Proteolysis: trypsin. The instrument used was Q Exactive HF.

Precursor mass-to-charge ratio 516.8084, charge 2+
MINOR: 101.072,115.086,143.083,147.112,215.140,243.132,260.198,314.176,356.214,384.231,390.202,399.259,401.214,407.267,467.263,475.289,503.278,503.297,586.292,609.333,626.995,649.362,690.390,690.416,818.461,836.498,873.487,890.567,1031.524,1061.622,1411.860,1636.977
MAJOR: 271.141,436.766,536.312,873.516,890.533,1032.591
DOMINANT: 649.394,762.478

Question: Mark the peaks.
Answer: 762.478: y6, 649.394: y5, 890.533: y7, 436.766: y7-H2O 2+, 536.312: y4, 271.141: b3, 873.516: y7-NH3, 407.267: y3, 390.202: int IEF, 260.198: y2, 384.231: b4, 101.072: Imm-Q, 115.086: a2, 143.083: b2, 147.112: y1, 609.333: b6-NH3

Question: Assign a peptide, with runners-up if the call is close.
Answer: AAQIIEFIK [confident, 99%]

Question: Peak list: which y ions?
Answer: y1, y2, y3, y4, y5, y6 and y7.